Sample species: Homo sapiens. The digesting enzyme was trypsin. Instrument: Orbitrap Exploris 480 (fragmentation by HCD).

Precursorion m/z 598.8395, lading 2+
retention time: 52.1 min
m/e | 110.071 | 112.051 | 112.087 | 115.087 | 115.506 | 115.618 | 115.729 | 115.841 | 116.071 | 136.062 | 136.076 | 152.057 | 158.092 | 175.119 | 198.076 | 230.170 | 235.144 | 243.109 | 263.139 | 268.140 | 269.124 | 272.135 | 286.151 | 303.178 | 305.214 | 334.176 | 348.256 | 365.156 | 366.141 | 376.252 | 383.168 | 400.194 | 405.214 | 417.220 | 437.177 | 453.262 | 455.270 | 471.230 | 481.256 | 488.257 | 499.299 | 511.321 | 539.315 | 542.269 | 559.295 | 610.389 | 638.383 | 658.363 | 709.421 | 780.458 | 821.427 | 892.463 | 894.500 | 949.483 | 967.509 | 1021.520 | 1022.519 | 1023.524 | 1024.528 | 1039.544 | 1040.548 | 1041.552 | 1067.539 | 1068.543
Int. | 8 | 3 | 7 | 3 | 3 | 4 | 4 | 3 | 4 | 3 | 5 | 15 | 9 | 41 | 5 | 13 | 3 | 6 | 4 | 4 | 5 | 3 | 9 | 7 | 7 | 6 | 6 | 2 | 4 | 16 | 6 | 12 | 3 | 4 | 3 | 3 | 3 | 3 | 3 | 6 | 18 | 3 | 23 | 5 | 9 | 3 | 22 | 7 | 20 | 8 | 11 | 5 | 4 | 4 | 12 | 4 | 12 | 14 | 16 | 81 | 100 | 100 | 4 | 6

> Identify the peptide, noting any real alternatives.
(tmtpro)-AYVAANQR
Confidence: 99%
Close rivals: none in contention

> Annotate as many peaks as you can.
imm. R-NH3 at 112.09 | imm. Y at 136.08 | y1-NH3 at 158.09 | y1 at 175.12 | y2-NH3 at 286.15 | y2 at 303.18 | whole tag at 305.21 | internal YVA at 334.18 | a1 at 348.26 | b1 at 376.25 | y3-NH3 at 400.19 | internal YVAA at 405.21 | y3 at 417.22 | y4-NH3 at 471.23 | y4 at 488.26 | a2 at 511.32 | b2 at 539.32 | y5-NH3 at 542.27 | y5 at 559.30 | a3 at 610.39 | b3 at 638.38 | y6 at 658.36 | b4 at 709.42 | b5 at 780.46 | y7 at 821.43 | b6 at 894.50

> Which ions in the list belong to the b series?
b1, b2, b3, b4, b5 and b6.

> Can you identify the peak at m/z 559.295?
m/z 559.295 corresponds to y5, i.e. the last 5 residues (AANQR), charge 1+.

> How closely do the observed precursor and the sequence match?
We calculate m/z 598.8390, so the error is +0.9 ppm.